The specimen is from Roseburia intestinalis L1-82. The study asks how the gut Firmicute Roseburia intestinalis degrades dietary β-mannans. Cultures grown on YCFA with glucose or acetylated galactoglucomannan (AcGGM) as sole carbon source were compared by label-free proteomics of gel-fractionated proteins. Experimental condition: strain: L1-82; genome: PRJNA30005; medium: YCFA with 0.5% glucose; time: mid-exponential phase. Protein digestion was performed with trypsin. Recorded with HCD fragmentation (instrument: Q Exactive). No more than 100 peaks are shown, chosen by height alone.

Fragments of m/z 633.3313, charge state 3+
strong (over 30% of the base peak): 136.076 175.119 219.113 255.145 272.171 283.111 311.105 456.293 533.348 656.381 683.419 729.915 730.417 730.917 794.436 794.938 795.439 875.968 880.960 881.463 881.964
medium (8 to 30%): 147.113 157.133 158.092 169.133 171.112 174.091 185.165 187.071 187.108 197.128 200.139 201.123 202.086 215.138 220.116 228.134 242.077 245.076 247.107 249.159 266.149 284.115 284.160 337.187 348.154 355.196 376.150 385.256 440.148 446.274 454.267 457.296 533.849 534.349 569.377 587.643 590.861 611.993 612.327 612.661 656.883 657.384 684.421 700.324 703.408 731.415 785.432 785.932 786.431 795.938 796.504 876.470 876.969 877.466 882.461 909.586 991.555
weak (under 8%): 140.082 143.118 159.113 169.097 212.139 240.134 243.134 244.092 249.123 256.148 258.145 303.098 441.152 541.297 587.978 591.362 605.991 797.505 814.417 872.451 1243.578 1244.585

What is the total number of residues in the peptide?
Peptide length = 15 residues.

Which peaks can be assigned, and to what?
immonium Y 136.076, y(1)-NH3 158.092, y(1) 175.119, int(IN-CO) 200.139, int(IN) 228.134, b(2)-CH4SO 247.107, y(2)-NH3 255.145, y(2)-NH3 isotope 256.148, y(2) 272.171, a(2) 283.111, a(2) isotope 284.115, b(2) 311.105, b(3)-CH4SO 376.150, y(3) 385.256, b(3) 440.148, b(3) isotope 441.152, y(4) 456.293, y(4) isotope 457.296, y(9)++ 533.348, y(9)++ isotope 533.849, y(9)++ 2nd isotope 534.349, y(5) 569.377, y(10)++ 590.861, y(10)++ isotope 591.362, precursor-CH4SO+++ 611.993, precursor-CH4SO+++ isotope 612.327, precursor-CH4SO+++ 2nd isotope 612.661, y(11)++ 656.381, y(11)++ isotope 656.883, y(11)++ 2nd isotope 657.384, y(6) 683.419, y(6) isotope 684.421, y(12)++ 729.915, y(12)++ isotope 730.417, y(12)++ 2nd isotope 730.917, y(12)++ 3rd isotope 731.415, y(13)-H2O++ 785.432, y(13)-H2O++ isotope 785.932, y(13)-H2O++ 2nd isotope 786.431, y(13)++ 794.436, y(13)++ isotope 794.938, y(13)++ 2nd isotope 795.439, y(13)++ 3rd isotope 795.938, y(7) 796.504, y(7) isotope 797.505, y(14)++ 875.968, y(14)++ isotope 876.470, y(14)++ 2nd isotope 876.969, y(14)++ 3rd isotope 877.466, y(8) 909.586

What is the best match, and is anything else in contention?
M(+15.99)YEFMDRLINLALPR
ID confidence: 0.99

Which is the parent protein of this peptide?
Large ribosomal subunit protein uL5 (rplE, C7GCZ3), residues 96 to 110.

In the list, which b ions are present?
b2 and b3.

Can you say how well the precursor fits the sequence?
Taking 633.3269 as the calculated m/z, the error equals +6.9 ppm.

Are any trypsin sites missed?
Missed after R7; count 1.